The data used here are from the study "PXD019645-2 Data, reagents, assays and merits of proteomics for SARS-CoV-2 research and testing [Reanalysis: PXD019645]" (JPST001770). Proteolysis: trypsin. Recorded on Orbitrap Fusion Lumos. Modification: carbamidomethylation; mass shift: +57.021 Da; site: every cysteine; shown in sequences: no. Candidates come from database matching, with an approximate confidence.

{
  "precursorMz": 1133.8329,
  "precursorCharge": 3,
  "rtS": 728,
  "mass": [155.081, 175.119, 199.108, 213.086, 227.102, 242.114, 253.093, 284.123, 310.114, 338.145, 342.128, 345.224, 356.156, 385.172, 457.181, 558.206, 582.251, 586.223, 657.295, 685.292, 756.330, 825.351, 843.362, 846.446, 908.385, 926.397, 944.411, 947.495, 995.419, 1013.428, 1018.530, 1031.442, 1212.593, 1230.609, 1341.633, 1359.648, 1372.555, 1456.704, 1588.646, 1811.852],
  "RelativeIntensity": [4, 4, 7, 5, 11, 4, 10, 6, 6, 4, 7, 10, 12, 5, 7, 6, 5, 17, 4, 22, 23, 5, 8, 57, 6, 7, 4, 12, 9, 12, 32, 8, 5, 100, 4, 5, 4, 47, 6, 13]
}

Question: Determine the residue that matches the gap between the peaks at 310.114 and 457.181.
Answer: Here the gap is 147.067, a match for phenylalanine (F) with its residue mass of 147.068.

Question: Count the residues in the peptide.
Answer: The peptide is 32 residues long.

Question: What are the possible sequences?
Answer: {"DHGFEVASTSPEDESPGSNPEPDATPFQEGLR": "99%"}

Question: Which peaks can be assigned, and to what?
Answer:
m/z 155.081: internal-PG
m/z 175.119: y1
m/z 199.108: internal-TP
m/z 213.086: internal-PD
m/z 227.102: internal-PE
m/z 242.114: internal-SPG
m/z 253.093: b2
m/z 284.123: internal-PDA
m/z 310.114: b3
m/z 342.128: internal-PED
m/z 345.224: y3
m/z 356.156: internal-PGSN
m/z 385.172: internal-PDAT
m/z 457.181: b4
m/z 558.206: internal-PEDES
m/z 582.251: internal-PGSNPE
m/z 586.223: b5
m/z 657.295: a6
m/z 685.292: b6
m/z 756.330: b7
m/z 825.351: b8-H2O
m/z 843.362: b8
m/z 846.446: y7
m/z 926.397: b9-H2O
m/z 944.411: b9
m/z 947.495: y8
m/z 1013.428: b10-H2O
m/z 1018.530: y9
m/z 1031.442: b10
m/z 1212.593: y11-H2O
m/z 1230.609: y11
m/z 1341.633: y12-H2O
m/z 1359.648: y12
m/z 1372.555: b13
m/z 1456.704: y13
m/z 1588.646: b15
m/z 1811.852: y17